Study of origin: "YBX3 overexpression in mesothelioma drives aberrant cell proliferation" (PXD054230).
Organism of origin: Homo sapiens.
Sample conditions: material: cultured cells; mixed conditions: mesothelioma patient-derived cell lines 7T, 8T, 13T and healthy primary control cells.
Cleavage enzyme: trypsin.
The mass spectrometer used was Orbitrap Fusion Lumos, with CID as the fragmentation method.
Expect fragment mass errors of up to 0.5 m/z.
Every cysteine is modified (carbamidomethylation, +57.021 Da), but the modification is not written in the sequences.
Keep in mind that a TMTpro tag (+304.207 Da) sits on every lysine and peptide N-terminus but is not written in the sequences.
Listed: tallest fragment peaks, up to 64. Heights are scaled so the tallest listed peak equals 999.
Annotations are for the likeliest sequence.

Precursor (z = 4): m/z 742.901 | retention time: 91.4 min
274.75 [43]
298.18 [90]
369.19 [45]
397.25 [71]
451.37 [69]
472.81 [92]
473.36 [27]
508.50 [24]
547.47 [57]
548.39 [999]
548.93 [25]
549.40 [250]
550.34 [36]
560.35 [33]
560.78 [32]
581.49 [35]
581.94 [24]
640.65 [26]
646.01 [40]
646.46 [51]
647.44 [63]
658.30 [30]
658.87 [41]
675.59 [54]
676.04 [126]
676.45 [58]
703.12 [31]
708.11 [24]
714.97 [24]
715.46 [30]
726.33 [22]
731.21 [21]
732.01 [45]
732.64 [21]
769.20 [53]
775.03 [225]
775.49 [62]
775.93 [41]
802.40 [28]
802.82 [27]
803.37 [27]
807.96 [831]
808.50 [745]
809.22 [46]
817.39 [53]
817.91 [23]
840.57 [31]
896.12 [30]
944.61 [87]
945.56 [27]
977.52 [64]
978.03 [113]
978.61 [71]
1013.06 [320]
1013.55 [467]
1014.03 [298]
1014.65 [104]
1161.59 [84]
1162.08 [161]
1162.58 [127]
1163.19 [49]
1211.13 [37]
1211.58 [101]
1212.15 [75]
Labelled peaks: 451.37 y1, 548.39 y2, 274.75 y2++, 944.61 y6, 472.81 y6++, 775.03 y19+++, 560.35 b7++, 714.97 b10++, 896.12 b14++, 977.52 b15++, 1013.06 b16++, 1211.58 b20++, 807.96 b12-H2O++, 676.45 a4, 1161.59 b19++ or y19++, 945.56 y6 M+1
Sequences that fit:
* LNDGHFMPVLGFGTYAPAEVPK - secure, 99%
Modifications: only the fixed ones
Elemental formula: C126[13C]14H212N28[15N]4O36S
Monoisotopic mass: 2967.5814 Da
Bond coverage: 8 of 21
Observed mass: 2967.575 Da